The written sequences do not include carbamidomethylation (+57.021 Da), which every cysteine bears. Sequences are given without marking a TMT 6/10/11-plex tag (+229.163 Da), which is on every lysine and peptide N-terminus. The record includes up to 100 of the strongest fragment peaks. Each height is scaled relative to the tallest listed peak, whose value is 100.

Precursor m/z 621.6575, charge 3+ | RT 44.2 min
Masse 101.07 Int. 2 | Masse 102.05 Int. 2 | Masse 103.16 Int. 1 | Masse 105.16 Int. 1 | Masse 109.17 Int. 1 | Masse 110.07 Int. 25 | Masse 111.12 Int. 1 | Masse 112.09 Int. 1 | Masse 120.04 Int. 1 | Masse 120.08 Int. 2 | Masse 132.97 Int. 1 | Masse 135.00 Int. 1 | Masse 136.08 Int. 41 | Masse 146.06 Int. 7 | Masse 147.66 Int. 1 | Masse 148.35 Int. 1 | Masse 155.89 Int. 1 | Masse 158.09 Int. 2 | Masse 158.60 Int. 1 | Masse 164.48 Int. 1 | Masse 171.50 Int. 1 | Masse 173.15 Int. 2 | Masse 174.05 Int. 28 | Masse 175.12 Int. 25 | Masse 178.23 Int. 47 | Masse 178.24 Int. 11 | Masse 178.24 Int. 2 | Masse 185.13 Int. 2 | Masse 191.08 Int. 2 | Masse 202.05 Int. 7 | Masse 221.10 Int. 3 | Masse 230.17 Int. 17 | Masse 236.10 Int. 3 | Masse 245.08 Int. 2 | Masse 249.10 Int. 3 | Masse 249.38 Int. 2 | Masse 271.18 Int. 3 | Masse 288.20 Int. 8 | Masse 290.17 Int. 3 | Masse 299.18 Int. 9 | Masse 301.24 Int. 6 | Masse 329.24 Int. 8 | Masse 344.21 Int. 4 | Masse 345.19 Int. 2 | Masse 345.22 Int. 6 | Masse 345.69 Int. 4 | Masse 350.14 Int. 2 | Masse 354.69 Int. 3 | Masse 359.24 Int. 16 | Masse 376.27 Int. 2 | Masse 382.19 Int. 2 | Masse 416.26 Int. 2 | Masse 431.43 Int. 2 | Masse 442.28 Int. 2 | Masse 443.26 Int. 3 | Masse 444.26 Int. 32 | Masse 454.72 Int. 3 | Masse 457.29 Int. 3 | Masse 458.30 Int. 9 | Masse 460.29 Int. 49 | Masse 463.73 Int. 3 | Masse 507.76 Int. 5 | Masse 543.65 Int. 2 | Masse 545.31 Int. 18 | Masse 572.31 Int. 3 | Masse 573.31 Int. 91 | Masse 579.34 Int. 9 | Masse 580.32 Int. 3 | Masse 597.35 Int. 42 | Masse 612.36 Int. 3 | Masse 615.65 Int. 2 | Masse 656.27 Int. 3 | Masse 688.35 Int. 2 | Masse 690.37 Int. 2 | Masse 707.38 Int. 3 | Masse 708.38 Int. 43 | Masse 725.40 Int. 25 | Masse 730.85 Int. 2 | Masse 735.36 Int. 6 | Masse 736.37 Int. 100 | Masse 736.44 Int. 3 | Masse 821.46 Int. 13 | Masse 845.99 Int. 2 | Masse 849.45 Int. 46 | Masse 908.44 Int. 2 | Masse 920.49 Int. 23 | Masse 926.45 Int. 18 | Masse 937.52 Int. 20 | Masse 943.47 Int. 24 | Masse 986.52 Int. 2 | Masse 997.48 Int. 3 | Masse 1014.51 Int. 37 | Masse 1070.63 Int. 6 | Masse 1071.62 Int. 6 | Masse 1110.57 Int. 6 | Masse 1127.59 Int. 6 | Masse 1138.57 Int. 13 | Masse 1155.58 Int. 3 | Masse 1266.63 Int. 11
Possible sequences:
1. VDEYLAW(diox)QHTALR (prob. 90%)
Modifications: dioxidation on W7 | Calculated monoisotopic mass: 1861.9526 Da | Error: -1.0 ppm | Matched intensity: 77% | Precursor neutral mass: 1861.951 Da
Fragment matches: 175.12 = y1, 288.20 = y2, 359.24 = y3, 460.29 = y4, 597.35 = y5, 299.18 = y5++, 725.40 = y6, 943.47 = y7, 1014.51 = y8, 507.76 = y8++, 1127.59 = y9, 329.24 = b1, 444.26 = b2, 573.31 = b3, 736.37 = b4, 849.45 = b5, 920.49 = b6, 1138.57 = b7, 1266.63 = b8, 158.09 = y1-NH3, 271.18 = y2-NH3, 442.28 = y4-H2O, 443.26 = y4-NH3, 579.34 = y5-H2O, 580.32 = y5-NH3, 290.17 = y5-H2O++, 708.38 = y6-NH3, 354.69 = y6-NH3++, 926.45 = y7-NH3, 463.73 = y7-NH3++, 997.48 = y8-NH3, 1110.57 = y9-NH3, 301.24 = a1, 545.31 = a3, 821.46 = a5, 615.65 = p-H2O+++, 185.13 = internal LA, 245.08 = internal DE, 101.07 = immonium Q, 102.05 = immonium E, 110.07 = immonium H, 112.09 = immonium R-NH3, 136.08 = immonium Y, 230.17 = cleaved tag

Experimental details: Biological source: Rattus norvegicus. The peptides come from proteins digested with trypsin. Fragmentation: HCD; instrument: Q Exactive.